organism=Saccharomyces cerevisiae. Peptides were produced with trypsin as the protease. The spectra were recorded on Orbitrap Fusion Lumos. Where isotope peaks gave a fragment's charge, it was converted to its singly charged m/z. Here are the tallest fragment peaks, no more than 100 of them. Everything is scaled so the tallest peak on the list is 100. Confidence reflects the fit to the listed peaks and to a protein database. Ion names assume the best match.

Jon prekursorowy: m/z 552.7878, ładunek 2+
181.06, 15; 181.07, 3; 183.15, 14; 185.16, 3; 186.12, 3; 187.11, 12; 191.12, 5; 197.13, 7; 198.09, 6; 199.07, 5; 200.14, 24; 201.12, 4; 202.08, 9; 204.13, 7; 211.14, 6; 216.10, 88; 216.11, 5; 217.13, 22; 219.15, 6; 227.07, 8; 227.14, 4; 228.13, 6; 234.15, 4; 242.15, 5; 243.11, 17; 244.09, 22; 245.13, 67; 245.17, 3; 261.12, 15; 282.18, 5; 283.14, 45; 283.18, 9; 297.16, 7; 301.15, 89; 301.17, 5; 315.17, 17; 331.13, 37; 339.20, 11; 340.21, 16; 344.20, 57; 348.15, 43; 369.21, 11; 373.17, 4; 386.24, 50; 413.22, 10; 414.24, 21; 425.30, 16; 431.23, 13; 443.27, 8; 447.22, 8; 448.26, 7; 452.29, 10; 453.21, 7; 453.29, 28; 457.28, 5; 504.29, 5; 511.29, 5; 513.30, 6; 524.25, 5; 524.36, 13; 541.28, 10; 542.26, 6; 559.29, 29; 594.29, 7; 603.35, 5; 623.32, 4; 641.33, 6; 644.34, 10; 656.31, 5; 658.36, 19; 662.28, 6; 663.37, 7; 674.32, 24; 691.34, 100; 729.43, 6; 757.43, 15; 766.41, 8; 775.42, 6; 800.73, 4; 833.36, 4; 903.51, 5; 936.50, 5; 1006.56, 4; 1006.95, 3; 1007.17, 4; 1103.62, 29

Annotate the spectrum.
y2 (261.12); y3 (348.15); y4 (447.22); y5 (594.29); y6 (691.34); b2 (187.11); b3 (301.15); b4 (414.24); b5 (511.29); b6 (658.36); b7 (757.43); y2-H2O (243.11); y2-NH3 (244.09); y3-NH3 (331.13); y6-NH3 (674.32); b3-H2O (283.14); b6-NH3 (641.33); a4 (386.24); a7 (729.43); internal SNI-H2O (297.16); internal SNI (315.17); internal PFV (344.20); internal PFVS (431.23); internal IPFV (457.28); internal PFVSQ (559.29)

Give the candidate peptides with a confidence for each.
* VSNIPFVSQN [firm]